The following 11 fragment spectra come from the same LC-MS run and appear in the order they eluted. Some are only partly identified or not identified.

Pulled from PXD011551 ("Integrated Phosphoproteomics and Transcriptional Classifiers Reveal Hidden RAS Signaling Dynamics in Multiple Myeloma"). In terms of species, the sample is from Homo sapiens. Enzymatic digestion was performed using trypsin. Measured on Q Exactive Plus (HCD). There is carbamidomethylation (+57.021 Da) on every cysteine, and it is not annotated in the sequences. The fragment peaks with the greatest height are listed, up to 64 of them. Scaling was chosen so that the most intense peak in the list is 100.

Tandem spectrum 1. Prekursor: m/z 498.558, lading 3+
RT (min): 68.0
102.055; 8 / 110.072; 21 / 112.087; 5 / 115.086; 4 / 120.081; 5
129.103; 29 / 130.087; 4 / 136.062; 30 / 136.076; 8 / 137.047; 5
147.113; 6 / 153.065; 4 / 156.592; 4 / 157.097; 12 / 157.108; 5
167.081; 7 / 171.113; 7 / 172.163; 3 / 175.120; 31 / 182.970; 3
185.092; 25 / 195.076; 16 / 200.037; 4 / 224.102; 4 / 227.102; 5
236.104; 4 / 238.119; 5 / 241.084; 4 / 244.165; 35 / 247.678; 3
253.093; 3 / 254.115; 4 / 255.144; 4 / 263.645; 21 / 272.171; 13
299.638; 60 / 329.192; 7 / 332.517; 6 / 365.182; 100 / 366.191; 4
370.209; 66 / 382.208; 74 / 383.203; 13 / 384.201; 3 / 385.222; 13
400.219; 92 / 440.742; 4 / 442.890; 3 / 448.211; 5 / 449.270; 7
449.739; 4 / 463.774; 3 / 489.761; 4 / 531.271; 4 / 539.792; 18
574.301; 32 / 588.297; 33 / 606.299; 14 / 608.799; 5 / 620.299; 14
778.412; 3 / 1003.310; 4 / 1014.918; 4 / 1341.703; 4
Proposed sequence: SPS[Phospho]M[Oxidation]PENLNRPR
Confidence: 0.80
Lower-ranked matches: S[Phospho]PSM[Oxidation]PENLNRPR 0.05
Peak assignments, taking the likeliest candidate: {"175.120": "y1", "185.092": "b2", "606.299": "y10-98^2+", "385.222": "y6^2+", "272.171": "y2", "157.097": "a2", "102.055": "E immonium", "167.081": "b2-18", "112.087": "R-17 immonium", "157.108": "y1-18", "254.115": "b3-98", "489.761": "y8-17^2+", "449.739": "y7^2+", "255.144": "y2-17", "440.742": "y7-18^2+"}

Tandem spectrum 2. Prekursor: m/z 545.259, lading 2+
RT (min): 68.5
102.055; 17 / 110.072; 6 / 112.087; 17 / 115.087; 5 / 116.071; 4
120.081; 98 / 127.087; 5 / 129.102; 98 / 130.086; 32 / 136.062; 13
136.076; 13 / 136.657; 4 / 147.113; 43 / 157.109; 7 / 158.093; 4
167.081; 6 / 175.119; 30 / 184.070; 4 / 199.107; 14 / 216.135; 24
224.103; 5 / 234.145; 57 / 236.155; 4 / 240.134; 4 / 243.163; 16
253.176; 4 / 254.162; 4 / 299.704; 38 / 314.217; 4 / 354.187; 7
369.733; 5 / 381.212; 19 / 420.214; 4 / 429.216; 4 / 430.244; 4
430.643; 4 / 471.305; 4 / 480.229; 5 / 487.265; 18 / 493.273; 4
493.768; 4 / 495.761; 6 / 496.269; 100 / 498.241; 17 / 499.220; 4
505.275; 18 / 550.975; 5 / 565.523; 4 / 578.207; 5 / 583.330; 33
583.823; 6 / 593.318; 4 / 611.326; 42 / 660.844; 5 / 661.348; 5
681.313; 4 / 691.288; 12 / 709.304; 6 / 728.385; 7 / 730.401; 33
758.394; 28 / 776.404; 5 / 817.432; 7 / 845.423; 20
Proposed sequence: RGAS[Phospho]GSIFSK
Confidence: 0.95
PTMs: phosphorylation on S4; Formula: C43H73N14O17P; Bond coverage: 3 of 9
Peak assignments: {"496.269": "prec-98^2+", "120.081": "F immonium", "129.102": "y1-18", "234.145": "y2", "147.113": "y1", "611.326": "b7-98", "130.086": "y1-17", "758.394": "b8-98", "216.135": "y2-18", "845.423": "b9-98", "381.212": "y3", "498.241": "b6-98", "112.087": "R-17 immonium", "691.288": "b7-18", "354.187": "b4-98", "709.304": "b7", "578.207": "b6-18"}

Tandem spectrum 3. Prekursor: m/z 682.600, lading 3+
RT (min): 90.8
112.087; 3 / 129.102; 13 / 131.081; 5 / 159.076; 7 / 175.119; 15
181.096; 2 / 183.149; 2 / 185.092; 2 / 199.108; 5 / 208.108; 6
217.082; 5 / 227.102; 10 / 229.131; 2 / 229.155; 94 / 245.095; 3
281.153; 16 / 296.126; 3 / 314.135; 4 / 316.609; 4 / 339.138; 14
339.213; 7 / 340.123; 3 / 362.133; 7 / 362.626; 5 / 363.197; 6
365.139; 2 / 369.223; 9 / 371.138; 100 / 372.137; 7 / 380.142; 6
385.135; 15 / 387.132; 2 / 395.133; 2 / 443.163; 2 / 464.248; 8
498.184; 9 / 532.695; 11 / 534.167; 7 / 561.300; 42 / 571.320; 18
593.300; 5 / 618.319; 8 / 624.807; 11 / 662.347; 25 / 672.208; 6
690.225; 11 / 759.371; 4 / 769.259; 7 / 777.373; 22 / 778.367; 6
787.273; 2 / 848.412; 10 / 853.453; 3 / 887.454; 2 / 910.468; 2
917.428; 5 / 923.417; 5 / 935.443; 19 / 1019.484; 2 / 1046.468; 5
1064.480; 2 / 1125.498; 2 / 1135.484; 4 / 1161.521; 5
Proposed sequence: M[Oxidation]PCESS[Phospho]PPESADTPTSTR
Confidence: 0.80
Lower-ranked matches: M[Oxidation]PCES[Phospho]SPPESADTPTSTR 0.20
Peak assignments, taking the likeliest candidate: {"561.300": "y5", "662.347": "y6", "777.373": "y7", "935.443": "y9", "281.153": "y5^2+", "175.119": "y1", "690.225": "b6-98", "848.412": "y8", "464.248": "y4", "534.167": "b4", "363.197": "y3", "917.428": "y9-18", "1046.468": "y10-18", "314.135": "internal PES", "759.371": "y7-18", "296.126": "internal PES-18", "112.087": "R-17 immonium", "245.095": "b2", "181.096": "b2-64", "1064.480": "y10", "787.273": "b7-98", "387.132": "internal PCE"}

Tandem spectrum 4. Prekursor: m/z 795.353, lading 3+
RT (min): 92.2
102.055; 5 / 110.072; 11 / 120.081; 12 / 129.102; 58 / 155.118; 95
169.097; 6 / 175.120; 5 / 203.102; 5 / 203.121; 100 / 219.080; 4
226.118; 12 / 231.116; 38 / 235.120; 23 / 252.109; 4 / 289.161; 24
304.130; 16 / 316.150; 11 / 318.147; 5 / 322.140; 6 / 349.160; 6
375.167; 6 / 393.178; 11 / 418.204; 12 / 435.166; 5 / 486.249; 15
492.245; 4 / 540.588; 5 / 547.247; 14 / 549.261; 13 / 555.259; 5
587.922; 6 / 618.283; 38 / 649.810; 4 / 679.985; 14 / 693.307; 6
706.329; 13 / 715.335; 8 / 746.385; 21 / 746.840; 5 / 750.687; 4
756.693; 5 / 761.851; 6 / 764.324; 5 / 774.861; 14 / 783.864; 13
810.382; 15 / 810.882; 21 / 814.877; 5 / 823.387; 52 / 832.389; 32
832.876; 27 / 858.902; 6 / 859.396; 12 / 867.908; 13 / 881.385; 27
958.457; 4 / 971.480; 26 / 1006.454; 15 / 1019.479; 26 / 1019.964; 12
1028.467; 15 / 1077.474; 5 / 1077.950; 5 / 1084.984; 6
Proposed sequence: VMSSFAPHNSSTS[Phospho]PQKAEEGGR
Confidence: 0.60
Lower-ranked matches: VMSSFAPHNSS[Phospho]TSPQKAEEGGR 0.15; VMSSFAPHNS[Phospho]STSPQKAEEGGR 0.15; VMSSFAPHNSST[Phospho]SPQKAEEGGR 0.10
Peak assignments, taking the likeliest candidate: {"203.121": "a2", "231.116": "b2", "618.283": "y6", "832.389": "y16-98^2+", "881.385": "y16^2+", "971.480": "y9", "289.161": "y3", "235.120": "internal PH", "746.385": "y7", "304.130": "internal SSF-18", "486.249": "y9^2+", "1028.467": "y20-98^2+", "547.247": "y5", "867.908": "y17-98^2+", "783.864": "y15-98^2+", "226.118": "internal PQ", "418.204": "y4", "120.081": "F immonium", "110.072": "H immonium", "393.178": "internal SSFA", "715.335": "y14-98^2+", "169.097": "internal AP", "349.160": "internal PHN", "322.140": "internal SSF", "102.055": "E immonium", "318.147": "b3", "764.324": "y14^2+", "175.120": "y1", "1077.474": "y20^2+", "219.080": "internal MS", "252.109": "internal HN"}

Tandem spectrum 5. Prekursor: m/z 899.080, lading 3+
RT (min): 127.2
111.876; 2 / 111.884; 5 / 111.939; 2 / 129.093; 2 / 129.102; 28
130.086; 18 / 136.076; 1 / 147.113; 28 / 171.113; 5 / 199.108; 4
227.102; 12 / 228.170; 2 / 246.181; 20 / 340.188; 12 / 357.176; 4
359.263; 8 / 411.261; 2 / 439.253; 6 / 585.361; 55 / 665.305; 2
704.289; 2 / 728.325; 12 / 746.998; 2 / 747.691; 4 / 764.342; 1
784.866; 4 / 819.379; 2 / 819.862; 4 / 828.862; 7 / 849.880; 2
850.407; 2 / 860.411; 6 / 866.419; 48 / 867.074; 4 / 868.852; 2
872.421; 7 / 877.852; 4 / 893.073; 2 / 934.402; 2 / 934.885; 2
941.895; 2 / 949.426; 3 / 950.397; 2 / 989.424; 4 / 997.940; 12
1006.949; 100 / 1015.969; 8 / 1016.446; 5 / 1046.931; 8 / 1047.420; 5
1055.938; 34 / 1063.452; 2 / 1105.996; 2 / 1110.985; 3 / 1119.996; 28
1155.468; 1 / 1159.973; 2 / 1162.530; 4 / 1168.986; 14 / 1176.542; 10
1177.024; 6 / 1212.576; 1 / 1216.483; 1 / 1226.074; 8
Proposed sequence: LGADESEEEGRRGS[Phospho]LSNAGDPEIVK
Confidence: 0.80
Lower-ranked matches: LGADES[Phospho]EEEGRRGSLSNAGDPEIVK 0.10
Peak assignments, taking the likeliest candidate: {"1006.949": "b20-98^2+", "585.361": "y5", "866.419": "prec-98^3+", "1055.938": "b20^2+", "129.102": "y1-18", "147.113": "y1", "1119.996": "b22-98^2+", "246.181": "y2", "130.086": "y1-17", "1168.986": "b22^2+", "227.102": "internal PE", "728.325": "b14-98^2+", "340.188": "internal PEI", "1176.542": "b23-98^2+", "1226.074": "b24-98^2+", "1046.931": "b20-18^2+", "359.263": "y3", "439.253": "internal PEIV", "171.113": "b2", "1047.420": "b20-17^2+", "357.176": "b4", "784.866": "b15-98^2+", "199.108": "internal PE-28", "989.424": "b19-18^2+", "228.170": "y2-18", "893.073": "prec-18^3+", "934.402": "b17^2+", "1159.973": "b22-18^2+", "665.305": "b12^2+", "868.852": "b16-17^2+"}

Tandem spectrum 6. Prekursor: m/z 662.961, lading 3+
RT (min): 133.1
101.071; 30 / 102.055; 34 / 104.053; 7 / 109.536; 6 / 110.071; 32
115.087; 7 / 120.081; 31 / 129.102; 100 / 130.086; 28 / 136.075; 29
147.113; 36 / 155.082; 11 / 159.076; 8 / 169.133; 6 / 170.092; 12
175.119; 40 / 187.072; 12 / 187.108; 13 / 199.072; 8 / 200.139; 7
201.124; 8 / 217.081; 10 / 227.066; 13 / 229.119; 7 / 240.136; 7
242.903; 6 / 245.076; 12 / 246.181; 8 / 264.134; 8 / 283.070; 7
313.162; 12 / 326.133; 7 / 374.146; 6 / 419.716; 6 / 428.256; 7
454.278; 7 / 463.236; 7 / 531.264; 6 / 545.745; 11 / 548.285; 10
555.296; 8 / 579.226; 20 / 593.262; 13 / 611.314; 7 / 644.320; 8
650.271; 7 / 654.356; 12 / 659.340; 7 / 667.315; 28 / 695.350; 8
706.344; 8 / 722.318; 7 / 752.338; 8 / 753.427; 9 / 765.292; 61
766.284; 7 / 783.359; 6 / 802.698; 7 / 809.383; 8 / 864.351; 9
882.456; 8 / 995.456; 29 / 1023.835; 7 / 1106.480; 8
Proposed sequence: RSS[Phospho]PAADVQGENFCAAVK
Confidence: 0.80
Lower-ranked matches: RS[Phospho]SPAADVQGENFCAAVK 0.20
Peak assignments, taking the likeliest candidate: {"129.102": "y1-18", "765.292": "b7", "147.113": "y1", "102.055": "E immonium", "120.081": "F immonium", "101.071": "Q immonium", "995.456": "y9", "667.315": "b7-98", "130.086": "y1-17", "579.226": "b5", "313.162": "b3-98", "548.285": "y5", "864.351": "b8", "809.383": "y7", "695.350": "y6", "246.181": "y2", "1106.480": "y10-17", "650.271": "b6", "531.264": "y5-17", "374.146": "b7-18^2+"}

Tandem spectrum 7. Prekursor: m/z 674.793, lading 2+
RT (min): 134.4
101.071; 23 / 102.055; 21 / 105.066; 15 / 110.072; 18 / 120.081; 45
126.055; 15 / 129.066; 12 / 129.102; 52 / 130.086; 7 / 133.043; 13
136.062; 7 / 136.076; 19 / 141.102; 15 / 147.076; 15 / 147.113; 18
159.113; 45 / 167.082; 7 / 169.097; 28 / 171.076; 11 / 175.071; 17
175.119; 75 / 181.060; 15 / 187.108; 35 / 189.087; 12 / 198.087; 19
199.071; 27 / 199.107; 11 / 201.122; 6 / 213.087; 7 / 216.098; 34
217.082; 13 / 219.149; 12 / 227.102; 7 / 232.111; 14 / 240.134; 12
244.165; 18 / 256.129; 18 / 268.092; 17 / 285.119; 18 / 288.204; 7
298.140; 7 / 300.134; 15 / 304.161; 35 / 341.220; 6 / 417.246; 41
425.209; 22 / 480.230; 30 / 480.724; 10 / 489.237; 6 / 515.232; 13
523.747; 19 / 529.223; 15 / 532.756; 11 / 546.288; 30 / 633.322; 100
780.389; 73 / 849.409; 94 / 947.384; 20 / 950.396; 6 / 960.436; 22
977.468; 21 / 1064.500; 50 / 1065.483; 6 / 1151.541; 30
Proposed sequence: VSSQS[Phospho]FSEIER
Confidence: 0.99
PTMs: phosphorylation on S5; Formula: C53H86N15O24P; Bond coverage: 8 of 10; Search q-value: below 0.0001
Peak assignments: {"633.322": "y5", "849.409": "y7-98", "175.119": "y1", "780.389": "y6", "1064.500": "y9-98", "120.081": "F immonium", "159.113": "a2", "417.246": "y3", "187.108": "b2", "304.161": "y2", "216.098": "internal SQ", "546.288": "y4", "1151.541": "y10-98", "169.097": "b2-18", "199.071": "internal SE-18", "101.071": "Q immonium", "425.209": "y7-98^2+", "102.055": "E immonium", "977.468": "y8-98", "947.384": "y7", "198.087": "internal SQ-18", "256.129": "b3-18", "175.071": "internal SS", "529.223": "y8-18^2+", "147.076": "internal SS-28", "217.082": "internal SE", "189.087": "internal SE-28", "532.756": "y9-98^2+", "489.237": "y8-98^2+"}

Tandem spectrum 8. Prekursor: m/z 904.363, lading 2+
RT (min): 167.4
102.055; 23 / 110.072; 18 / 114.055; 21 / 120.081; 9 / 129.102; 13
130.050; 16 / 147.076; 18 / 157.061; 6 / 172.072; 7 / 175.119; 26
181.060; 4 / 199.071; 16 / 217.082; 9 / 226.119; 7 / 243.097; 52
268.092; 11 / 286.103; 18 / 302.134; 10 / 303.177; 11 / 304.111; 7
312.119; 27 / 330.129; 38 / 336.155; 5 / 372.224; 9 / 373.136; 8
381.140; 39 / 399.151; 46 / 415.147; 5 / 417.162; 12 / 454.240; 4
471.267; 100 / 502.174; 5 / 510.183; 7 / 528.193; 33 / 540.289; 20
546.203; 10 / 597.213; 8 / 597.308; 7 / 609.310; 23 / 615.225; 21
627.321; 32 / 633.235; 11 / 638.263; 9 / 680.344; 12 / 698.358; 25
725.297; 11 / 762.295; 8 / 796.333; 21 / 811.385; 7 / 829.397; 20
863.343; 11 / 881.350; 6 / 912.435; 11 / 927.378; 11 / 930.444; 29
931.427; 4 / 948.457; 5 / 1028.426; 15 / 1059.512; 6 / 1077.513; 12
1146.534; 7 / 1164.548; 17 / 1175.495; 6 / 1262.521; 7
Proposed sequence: [Acetyl]-AESSESFTMASS[Phospho]PAQR
Confidence: 0.99
PTMs: acetylation on the N-terminus and phosphorylation on S12; Formula: C70H111N20O32PS; Bond coverage: 14 of 15; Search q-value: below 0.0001
Peak assignments: {"471.267": "y4", "243.097": "b2", "399.151": "b4-18", "330.129": "b3", "528.193": "b5-18", "627.321": "y6-98", "930.444": "y9-98", "312.119": "b3-18", "175.119": "y1", "698.358": "y7-98", "102.055": "E immonium", "114.055": "b1", "615.225": "b6-18", "796.333": "y7", "829.397": "y8-98", "540.289": "y5-98", "286.103": "internal ESS-18", "1164.548": "y11-98", "199.071": "internal ES-18", "1028.426": "y9", "417.162": "b4", "1077.513": "y10-98", "863.343": "b8-18", "725.297": "y6", "303.177": "y2", "927.378": "y8", "633.235": "b6", "546.203": "b5", "302.134": "a3", "638.263": "y5", "217.082": "internal ES", "120.081": "F immonium", "762.295": "b7-18", "1262.521": "y11", "304.111": "internal ESS", "1175.495": "y10", "881.350": "b8", "336.155": "internal SFT", "454.240": "y4-17"}

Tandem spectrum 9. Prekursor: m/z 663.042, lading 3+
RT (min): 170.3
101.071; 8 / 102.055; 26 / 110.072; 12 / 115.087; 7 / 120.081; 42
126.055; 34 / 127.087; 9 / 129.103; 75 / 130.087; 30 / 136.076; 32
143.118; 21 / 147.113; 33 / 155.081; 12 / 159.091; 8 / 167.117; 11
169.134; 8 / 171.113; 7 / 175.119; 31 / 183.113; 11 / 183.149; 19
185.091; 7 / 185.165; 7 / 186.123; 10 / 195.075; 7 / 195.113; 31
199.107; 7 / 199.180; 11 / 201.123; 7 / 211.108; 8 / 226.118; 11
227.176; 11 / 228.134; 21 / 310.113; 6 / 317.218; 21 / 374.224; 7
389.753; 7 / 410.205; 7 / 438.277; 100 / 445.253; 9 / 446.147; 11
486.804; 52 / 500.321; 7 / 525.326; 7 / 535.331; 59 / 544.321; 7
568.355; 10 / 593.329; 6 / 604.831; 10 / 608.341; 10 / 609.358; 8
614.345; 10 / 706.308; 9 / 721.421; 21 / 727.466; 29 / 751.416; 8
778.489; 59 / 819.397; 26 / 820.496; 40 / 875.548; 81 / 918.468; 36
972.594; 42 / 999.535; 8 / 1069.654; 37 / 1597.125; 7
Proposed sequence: KT[Phospho]PELGIVPPPPIPRPAK
Confidence: 0.99
PTMs: phosphorylation on T2; Formula: C90H152N23O25P; Bond coverage: 9 of 17; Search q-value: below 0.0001
Peak assignments: {"438.277": "y8^2+", "875.548": "y8", "129.103": "y1-18", "778.489": "y7", "535.331": "y10^2+", "486.804": "y9^2+", "972.594": "y9", "820.496": "b8-98", "1069.654": "y10", "918.468": "b8", "147.113": "y1", "195.113": "internal PP", "130.087": "y1-17", "819.397": "b7", "102.055": "E immonium", "721.421": "b7-98", "143.118": "internal LG-28", "167.117": "internal PP-28", "568.355": "y5", "608.341": "b6-98", "706.308": "b6", "609.358": "internal PELGIV", "201.123": "y2-17", "410.205": "b7^2+", "171.113": "internal LG", "389.753": "y7^2+", "310.113": "b2"}

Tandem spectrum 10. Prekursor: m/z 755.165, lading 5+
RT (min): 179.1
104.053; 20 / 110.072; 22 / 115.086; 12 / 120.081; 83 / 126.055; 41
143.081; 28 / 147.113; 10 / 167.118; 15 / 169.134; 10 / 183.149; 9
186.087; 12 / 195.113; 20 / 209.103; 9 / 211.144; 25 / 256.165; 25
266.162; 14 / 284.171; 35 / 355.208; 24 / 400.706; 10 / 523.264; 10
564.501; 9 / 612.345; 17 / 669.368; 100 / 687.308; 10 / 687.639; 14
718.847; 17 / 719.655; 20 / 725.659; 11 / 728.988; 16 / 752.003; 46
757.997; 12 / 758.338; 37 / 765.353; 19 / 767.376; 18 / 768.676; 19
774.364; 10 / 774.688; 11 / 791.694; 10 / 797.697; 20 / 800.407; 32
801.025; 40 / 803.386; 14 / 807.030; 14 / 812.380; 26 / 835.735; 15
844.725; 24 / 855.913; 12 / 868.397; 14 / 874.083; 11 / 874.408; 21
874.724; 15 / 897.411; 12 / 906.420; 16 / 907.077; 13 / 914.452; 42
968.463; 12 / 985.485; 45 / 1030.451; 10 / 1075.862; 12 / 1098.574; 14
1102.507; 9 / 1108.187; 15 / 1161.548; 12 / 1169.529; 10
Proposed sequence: AAIPPPVYEEQDRPRS[Phospho]PTGPSNSFLANMGGTVAHK
Confidence: 0.70
Lower-ranked matches: AAIPPPVYEEQDRPRSPT[Phospho]GPSNSFLANMGGTVAHK 0.10
Peak assignments, taking the likeliest candidate: {"669.368": "y7", "120.081": "F immonium", "985.485": "y10", "914.452": "y9", "284.171": "y2", "800.407": "y8", "143.081": "b2", "256.165": "b3", "211.144": "internal IP", "355.208": "y3", "110.072": "H immonium", "104.053": "M immonium", "195.113": "internal PP", "767.376": "y15^2+", "612.345": "y6", "167.118": "internal PP-28", "1108.187": "y30^3+", "266.162": "y2-18", "1098.574": "y11", "968.463": "y10-17", "115.086": "a2", "186.087": "internal AN", "400.706": "y8^2+", "147.113": "y1", "183.149": "internal IP-28", "209.103": "internal AH"}

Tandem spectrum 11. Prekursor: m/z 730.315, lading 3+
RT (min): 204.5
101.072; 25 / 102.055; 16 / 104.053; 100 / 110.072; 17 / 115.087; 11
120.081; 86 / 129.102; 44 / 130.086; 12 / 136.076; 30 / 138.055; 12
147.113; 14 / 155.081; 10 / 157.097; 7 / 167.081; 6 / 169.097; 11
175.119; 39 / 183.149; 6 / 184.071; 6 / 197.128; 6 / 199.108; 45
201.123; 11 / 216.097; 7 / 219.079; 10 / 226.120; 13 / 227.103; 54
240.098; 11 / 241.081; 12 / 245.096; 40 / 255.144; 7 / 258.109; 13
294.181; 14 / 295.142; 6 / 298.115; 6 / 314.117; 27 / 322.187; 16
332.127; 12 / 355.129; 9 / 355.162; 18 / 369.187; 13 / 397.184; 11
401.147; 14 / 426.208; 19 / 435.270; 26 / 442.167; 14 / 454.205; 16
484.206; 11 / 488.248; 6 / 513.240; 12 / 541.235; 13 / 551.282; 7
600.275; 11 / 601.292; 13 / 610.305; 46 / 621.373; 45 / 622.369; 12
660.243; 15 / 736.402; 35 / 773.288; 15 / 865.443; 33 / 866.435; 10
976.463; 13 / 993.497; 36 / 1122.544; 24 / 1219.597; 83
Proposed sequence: [Acetyl]-AMSSGGS[Phospho]GGGVPEQEDSVLFR
Confidence: 0.65
Lower-ranked matches: [Acetyl]-AMSS[Phospho]GGSGGGVPEQEDSVLFR 0.25; [Acetyl]-AMS[Phospho]SGGSGGGVPEQEDSVLFR 0.10
Peak assignments, taking the likeliest candidate: {"104.053": "M immonium", "120.081": "F immonium", "1219.597": "y10", "227.103": "internal PE", "610.305": "y10^2+", "199.108": "internal PE-28", "621.373": "y5", "129.102": "internal GV-28", "245.096": "b2", "175.119": "y1", "993.497": "y8", "736.402": "y6", "865.443": "y7", "314.117": "b3-18", "435.270": "y3", "101.072": "Q immonium", "1122.544": "y9", "355.162": "internal PEQ", "322.187": "y2", "102.055": "E immonium", "773.288": "b10-98", "401.147": "b4-18", "976.463": "y8-17", "601.292": "y10-18^2+", "258.109": "internal EQ", "332.127": "b3", "240.098": "internal EQ-18", "484.206": "internal PEQE", "219.079": "internal MS", "157.097": "internal GV", "488.248": "y8-18^2+", "197.128": "internal VP"}